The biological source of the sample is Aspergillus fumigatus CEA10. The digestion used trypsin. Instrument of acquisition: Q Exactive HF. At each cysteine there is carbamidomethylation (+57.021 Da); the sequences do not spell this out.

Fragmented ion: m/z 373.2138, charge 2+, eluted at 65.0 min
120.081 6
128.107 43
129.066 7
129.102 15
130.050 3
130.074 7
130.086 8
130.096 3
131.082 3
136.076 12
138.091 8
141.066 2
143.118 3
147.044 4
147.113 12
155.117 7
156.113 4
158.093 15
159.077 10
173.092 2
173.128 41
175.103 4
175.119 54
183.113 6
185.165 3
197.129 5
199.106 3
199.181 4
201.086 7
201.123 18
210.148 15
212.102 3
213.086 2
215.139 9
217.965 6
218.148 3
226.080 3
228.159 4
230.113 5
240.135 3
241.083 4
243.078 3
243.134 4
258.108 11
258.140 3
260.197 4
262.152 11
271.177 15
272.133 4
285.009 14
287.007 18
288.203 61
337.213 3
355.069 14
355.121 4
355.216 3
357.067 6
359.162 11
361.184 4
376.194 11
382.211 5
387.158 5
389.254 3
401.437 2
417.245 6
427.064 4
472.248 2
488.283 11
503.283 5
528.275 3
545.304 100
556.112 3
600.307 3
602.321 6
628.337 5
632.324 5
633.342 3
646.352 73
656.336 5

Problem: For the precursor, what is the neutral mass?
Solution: Using (m/z − 1.00728) × 2, the mass is 744.413 Da.

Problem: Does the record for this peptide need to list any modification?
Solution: Modifications to report: none.

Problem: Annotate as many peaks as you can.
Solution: 175.119 (y1+), 288.203 (y2+), 417.245 (y3+), 488.283 (y4+), 545.304 (y5+), 646.352 (y6+), 201.123 (b2+), 158.093 (y1-NH3+), 271.177 (y2-NH3+), 528.275 (y5-NH3+), 628.337 (y6-H2O+), 183.113 (b2-H2O+), 240.135 (b3-H2O+), 173.128 (a2+), 129.066 (int. GA), 131.082 (int. TG-CO), 141.066 (int. TG-H2O), 159.077 (int. TG), 173.092 (int. AE-CO), 201.086 (int. AE), 212.102 (int. TGA-H2O), 215.139 (int. EI-CO), 230.113 (int. TGA), 243.134 (int. EI), 258.108 (int. GAE)

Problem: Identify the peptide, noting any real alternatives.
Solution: VTGAEIR, probability 99%